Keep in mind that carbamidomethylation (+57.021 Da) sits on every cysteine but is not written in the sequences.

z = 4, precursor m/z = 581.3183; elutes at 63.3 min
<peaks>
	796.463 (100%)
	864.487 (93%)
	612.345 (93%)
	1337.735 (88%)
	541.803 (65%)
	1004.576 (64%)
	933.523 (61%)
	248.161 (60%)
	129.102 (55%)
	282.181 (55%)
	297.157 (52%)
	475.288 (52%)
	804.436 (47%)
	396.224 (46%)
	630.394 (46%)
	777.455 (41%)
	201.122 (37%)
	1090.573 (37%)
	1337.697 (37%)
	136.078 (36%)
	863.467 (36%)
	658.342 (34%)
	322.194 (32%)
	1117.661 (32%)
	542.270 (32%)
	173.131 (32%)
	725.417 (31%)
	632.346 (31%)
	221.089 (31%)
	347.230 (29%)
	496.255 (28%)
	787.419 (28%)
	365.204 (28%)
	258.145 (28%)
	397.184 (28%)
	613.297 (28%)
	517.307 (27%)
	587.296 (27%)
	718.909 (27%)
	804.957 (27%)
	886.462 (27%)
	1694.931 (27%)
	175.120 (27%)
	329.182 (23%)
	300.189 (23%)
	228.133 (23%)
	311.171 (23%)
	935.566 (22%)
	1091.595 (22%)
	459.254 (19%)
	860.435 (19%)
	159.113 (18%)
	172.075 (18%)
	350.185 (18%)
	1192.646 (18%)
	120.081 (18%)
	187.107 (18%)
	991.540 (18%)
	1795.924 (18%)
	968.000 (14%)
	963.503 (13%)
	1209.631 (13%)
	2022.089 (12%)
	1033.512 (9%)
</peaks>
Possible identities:
1. ISVAGVTSGNVGYLAHAIHQVTK | 0.99
Molecular formula: C103H168N30O31; Theoretical neutral mass: 2321.2492 Da; Mass error: -2.2 ppm; Explained intensity: 53%; Backbone bonds with an ion: 17 of 22
Ion assignments:
ion	m/z
y2+	248.161
y3+	347.230
y4+	475.288
y5+	612.345
y6+	725.417
y7+	796.463
y8+	933.523
y9+	1004.576
y10+	1117.661
y12+	1337.735
y13++	718.909
y15++	804.436
y16+	1694.931
y17+	1795.924
y18+++	632.346
b2+	201.122
b3+	300.189
b10+	886.462
y1-H2O+	129.102
y19-NH3++	968.000
b3-H2O+	282.181
a2+	173.131
int. SV-CO	159.113
int. SV	187.107
int. QV	228.133
int. SVA	258.145
int. QVT-H2O	311.171
int. QVT	329.182
imm. Y	136.078

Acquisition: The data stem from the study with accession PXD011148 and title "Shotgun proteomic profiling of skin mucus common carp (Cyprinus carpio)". The material is from Cyprinus carpio. The sample: material: skin mucus; treatment: Ichthyophthirius multifiliis exposure by cohabitation; time: 1 day post-exposure; group: exposed 1 day. Proteins were digested with trypsin. The data come from TripleTOF 5600.